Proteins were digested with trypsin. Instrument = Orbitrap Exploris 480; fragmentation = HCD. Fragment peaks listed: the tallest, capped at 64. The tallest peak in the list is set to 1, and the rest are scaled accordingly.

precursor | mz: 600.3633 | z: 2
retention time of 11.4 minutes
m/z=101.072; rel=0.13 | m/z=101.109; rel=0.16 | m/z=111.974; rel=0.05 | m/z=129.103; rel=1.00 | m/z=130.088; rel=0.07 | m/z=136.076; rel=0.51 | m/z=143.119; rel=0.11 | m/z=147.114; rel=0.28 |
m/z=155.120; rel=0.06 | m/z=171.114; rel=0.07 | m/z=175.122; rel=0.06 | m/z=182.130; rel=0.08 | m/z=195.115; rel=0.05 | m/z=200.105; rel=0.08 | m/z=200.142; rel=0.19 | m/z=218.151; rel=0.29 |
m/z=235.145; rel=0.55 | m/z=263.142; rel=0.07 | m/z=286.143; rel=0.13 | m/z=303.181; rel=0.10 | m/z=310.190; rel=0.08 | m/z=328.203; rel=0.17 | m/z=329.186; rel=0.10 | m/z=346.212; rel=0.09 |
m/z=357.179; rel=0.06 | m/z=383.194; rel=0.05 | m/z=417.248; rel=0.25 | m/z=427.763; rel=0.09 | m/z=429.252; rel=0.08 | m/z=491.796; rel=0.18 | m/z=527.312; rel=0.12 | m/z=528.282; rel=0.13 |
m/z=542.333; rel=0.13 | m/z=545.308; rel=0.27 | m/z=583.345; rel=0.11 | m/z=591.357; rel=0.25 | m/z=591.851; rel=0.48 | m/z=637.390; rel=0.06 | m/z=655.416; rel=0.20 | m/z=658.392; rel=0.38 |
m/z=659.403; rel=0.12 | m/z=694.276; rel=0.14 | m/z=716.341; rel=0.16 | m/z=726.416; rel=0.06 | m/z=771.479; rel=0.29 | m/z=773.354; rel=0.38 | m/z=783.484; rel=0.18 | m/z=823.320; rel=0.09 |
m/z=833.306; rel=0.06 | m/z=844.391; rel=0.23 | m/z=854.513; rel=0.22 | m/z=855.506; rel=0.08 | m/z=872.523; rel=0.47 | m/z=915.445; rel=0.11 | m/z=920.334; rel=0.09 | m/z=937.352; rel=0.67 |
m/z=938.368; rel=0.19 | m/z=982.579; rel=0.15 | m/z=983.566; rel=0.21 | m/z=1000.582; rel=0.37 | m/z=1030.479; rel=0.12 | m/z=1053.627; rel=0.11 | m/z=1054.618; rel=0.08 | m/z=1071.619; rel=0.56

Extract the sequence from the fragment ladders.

The neutral mass calculated from the precursor m/z 600.3633 and charge 2+ is 1198.712 Da.

The y ions, taken from the C-terminus, build up from water plus a proton (19.018):
y1 147.114: +128.096 = K
y2 218.151: +71.037 = A
y3 346.212: +128.061 = Q
y4 417.248: +71.036 = A
y5 545.308: +128.060 = Q
y6 658.392: +113.084 = L/I
y7 771.479: +113.087 = L/I
y8 872.523: +101.044 = T
y9 1000.582: +128.059 = Q
y10 1071.619: +71.037 = A
The gap from the last y ion to the whole peptide (MH+) is 128.10, which corresponds to K

With a proton (1.007) as the starting point, the b ladder from the N-terminus reads:
b2 200.142: +199.135 = a gap consistent with A + K
b3 328.203: +128.061 = Q
b4 429.252: +101.049 = T
b5 542.333: +113.081 = L/I
b6 655.416: +113.083 = L/I
b7 783.484: +128.068 = Q
b8 854.513: +71.029 = A
b9 982.579: +128.066 = Q
b10 1053.627: +71.048 = A
The last b ion falls 128.08 short of MH+ minus water, which corresponds to K

The matching sequence is KAQTLIQAQAK, which has a calculated mass of 1198.703 Da. The mass differences alone cannot distinguish L from I.

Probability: 99%
Peak annotations: 101.072 (imm(Q)) | 101.109 (a1) | 129.103 (y1-H2O) | 130.088 (y1-NH3) | 147.114 (y1) | 182.130 (b2-H2O) | 200.105 (internal-AQ) | 200.142 (b2) | 218.151 (y2) | 310.190 (b3-H2O) | 328.203 (b3) | 329.186 (y3-NH3) | 346.212 (y3) | 417.248 (y4) | 427.763 (b8²⁺) | 429.252 (b4) | 491.796 (b9²⁺) | 527.312 (b10²⁺) | 528.282 (y5-NH3) | 542.333 (b5) | 545.308 (y5) | 591.357 (precursor-H2O²⁺) | 591.851 (precursor-NH3²⁺) | 655.416 (b6) | 658.392 (y6) | 771.479 (y7) | 783.484 (b7) | 854.513 (b8) | 855.506 (y8-NH3) | 872.523 (y8) | 982.579 (b9) | 983.566 (y9-NH3) | 1000.582 (y9) | 1053.627 (b10) | 1054.618 (y10-NH3) | 1071.619 (y10)